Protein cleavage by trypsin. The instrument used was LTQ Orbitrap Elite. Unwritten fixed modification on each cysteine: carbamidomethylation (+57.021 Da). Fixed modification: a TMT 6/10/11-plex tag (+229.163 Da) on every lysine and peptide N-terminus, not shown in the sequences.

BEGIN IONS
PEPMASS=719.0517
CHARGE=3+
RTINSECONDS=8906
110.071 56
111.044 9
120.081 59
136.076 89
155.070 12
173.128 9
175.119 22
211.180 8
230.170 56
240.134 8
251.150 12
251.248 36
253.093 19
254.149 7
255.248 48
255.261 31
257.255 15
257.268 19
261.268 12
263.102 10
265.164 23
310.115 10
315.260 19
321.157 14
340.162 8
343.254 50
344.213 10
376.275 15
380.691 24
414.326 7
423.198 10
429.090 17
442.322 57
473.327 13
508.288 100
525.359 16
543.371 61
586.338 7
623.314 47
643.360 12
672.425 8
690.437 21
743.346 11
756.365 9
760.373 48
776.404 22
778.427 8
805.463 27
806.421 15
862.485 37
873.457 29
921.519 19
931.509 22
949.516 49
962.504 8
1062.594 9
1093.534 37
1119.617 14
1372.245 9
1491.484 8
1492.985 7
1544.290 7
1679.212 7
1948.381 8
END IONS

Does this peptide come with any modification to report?
Yes, this peptide carries deamidation on N13.

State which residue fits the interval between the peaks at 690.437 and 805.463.
Peak-to-peak difference 115.026; matches aspartate (D), residue mass 115.027.

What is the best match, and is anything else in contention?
{"LVTFDGSLGYLHN(deam)GLYR": "99%"}

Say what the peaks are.
110.071 = imm H, 120.081 = imm F, 136.076 = imm Y, 175.119 = y1, 230.170 = intact tag, 251.150 = LH internal, 253.093 = HN(deam) internal, 263.102 = FD internal, 310.115 = HN(deam)G internal, 315.260 = a1, 321.157 = y2-NH3, 343.254 = b1, 380.691 = y6²⁺, 414.326 = a2, 423.198 = LHN(deam)G internal, 442.322 = b2, 508.288 = y4, 525.359 = b3-H2O, 543.371 = b3, 623.314 = y5, 672.425 = b4-H2O, 690.437 = b4, 743.346 = y6-NH3, 760.373 = y6, 805.463 = b5, 862.485 = b6, 873.457 = y7, 921.519 = a7, 931.509 = b7-H2O, 949.516 = b7, 1062.594 = b8, 1093.534 = y9, 1119.617 = b9

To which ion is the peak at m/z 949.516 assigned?
m/z: 949.516 | Ion: b7 | Description: the first 7 residues (LVTFDGS), charge 1+

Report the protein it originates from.
Si:ch211-117n7.7 (A0A3Q2DRQ7), residues 255 to 271.